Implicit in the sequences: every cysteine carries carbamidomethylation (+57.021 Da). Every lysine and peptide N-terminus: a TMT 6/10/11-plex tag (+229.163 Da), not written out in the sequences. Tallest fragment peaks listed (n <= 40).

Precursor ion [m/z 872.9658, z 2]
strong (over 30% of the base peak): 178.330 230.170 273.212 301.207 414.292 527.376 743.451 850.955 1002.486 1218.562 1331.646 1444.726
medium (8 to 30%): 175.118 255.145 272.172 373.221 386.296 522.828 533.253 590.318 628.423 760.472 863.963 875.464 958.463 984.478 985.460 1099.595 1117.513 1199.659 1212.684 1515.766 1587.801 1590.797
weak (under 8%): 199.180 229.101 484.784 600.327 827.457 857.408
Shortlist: {"AILTDQPMICTPR": "high"}
Modifications: only the fixed ones
Theoretical neutral mass: 1743.9215 Da
Precursor mass error: -2.5 ppm
Bonds covered: 10 of 12
Protein's organism: Homo sapiens
Neutral mass: 1743.917 Da
Ions assigned:
mz,ion
175.118,y1
229.101,int PM
230.170,cleaved tag
255.145,y2-NH3
272.172,y2
273.212,a1
301.207,b1
373.221,y3
386.296,a2
414.292,b2
527.376,b3
533.253,y4
628.423,b4
743.451,b5
857.408,y7-NH3
863.963,p-H2O++
984.478,y8-H2O
985.460,y8-NH3
1002.486,y8
1099.595,b8
1117.513,y9
1212.684,b9
1218.562,y10
1331.646,y11
1444.726,y12

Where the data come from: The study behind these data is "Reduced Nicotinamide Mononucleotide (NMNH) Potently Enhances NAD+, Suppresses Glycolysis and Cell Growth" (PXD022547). The specimen is from Homo sapiens. Experimental condition: material: cultured cells. The protease used was trypsin. Tandem mass spectra were obtained on Orbitrap Fusion Lumos by means of HCD fragmentation.